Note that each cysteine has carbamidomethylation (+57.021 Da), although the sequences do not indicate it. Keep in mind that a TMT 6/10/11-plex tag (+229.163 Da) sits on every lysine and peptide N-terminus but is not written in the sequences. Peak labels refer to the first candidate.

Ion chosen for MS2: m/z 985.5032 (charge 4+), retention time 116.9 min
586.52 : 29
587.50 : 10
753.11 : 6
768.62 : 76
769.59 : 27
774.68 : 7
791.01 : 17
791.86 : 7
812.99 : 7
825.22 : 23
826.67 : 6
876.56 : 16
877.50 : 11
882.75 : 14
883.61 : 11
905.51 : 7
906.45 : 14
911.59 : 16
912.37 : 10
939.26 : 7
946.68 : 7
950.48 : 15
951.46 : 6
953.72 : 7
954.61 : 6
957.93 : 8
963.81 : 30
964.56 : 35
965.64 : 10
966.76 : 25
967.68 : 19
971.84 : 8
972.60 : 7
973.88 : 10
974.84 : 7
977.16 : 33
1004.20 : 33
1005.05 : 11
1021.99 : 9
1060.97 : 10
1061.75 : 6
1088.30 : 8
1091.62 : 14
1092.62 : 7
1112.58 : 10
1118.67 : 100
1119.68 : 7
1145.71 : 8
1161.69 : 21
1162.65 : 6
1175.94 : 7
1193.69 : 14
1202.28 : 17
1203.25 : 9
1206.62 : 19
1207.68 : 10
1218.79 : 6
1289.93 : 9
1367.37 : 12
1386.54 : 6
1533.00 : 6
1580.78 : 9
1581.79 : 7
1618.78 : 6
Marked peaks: y3 = 586.52; y11++ = 768.62; y12++ = 825.22; y13++ = 882.75; y15++ = 1004.20; y16++ = 1060.97; y18++ = 1161.69; y22++ = 1367.37; y25+++ = 1021.99; b6 = 876.56; b8 = 1091.62; b9 = 1206.62; b27-H2O++ = 1618.78; y23+++ or y6 = 950.48; b20-H2O++ or y8-NH3 = 1193.69; y3 13C = 587.50; b6 13C = 877.50; b8 13C = 1092.62; b9 13C = 1207.68
Candidate: GQYQGLSQDPNSLSN[Deamidated]LDQDLPNNM[Oxidation]IHQVPIK (20%) / GQYQGLSQDPNSLSNLDQDLPNN[Deamidated]M[Oxidation]IHQVPIK (20%) / GQYQGLSQDPN[Deamidated]SLSNLDQDLPNNM[Oxidation]IHQVPIK (15%) / GQYQGLSQDPNSLSNLDQDLPN[Deamidated]NM[Oxidation]IHQVPIK (15%)
The doubt is over which residue is modified.

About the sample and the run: Sample origin: Homo sapiens. The peptides come from proteins digested with trypsin. The mass spectrometer used was Orbitrap Fusion Lumos, with CID as the fragmentation method. Fragment tolerance: 0.5 m/z.